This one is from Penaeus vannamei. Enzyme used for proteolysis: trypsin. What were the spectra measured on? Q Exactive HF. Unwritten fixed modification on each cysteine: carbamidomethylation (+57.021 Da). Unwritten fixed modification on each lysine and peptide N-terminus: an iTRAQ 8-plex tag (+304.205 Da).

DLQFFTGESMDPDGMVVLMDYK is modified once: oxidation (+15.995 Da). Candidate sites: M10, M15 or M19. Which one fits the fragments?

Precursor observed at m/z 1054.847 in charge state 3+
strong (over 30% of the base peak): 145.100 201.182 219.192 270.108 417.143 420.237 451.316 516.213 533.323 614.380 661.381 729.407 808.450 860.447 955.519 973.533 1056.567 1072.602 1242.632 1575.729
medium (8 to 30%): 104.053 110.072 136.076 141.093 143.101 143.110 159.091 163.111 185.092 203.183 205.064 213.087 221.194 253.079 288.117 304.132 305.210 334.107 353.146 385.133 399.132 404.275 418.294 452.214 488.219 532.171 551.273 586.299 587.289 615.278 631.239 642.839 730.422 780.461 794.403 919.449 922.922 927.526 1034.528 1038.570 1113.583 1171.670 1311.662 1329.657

The modification must be on M15, not on M19, to fit y4 at 860.447, y5 at 973.533 and y6 at 1072.602. Looking at y11^2 at 794.403 and b11 at 1575.729, the match is with M15, not with M10. So it is M15: DLQFFTGESMDPDGM[Oxidation]VVLMDYK.

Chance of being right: 98%
Assignments: 104.053 imm M | 136.076 imm Y | 185.092 int DP-28 | 205.064 int GM[Oxidation] | 213.087 int DP | 270.108 int PDG | 288.117 int TGE | 304.132 int GM[Oxidation]V | 305.210 intact tag | 334.107 int SMD | 385.133 int DPDG | 417.143 int PDGM[Oxidation] | 420.237 b1 | 451.316 y1 | 516.213 int PDGM[Oxidation]V | 533.323 b2 | 614.380 y2 | 615.278 int PDGM[Oxidation]VV | 661.381 b3 | 729.407 y3 | 794.403 y11^2 | 808.450 b4 | 860.447 y4 | 927.526 a5 | 955.519 b5 | 973.533 y5 | 1056.567 b6 | 1072.602 y6 | 1113.583 b7 | 1171.670 y7 | 1242.632 b8 | 1311.662 b9-18 | 1329.657 b9 | 1575.729 b11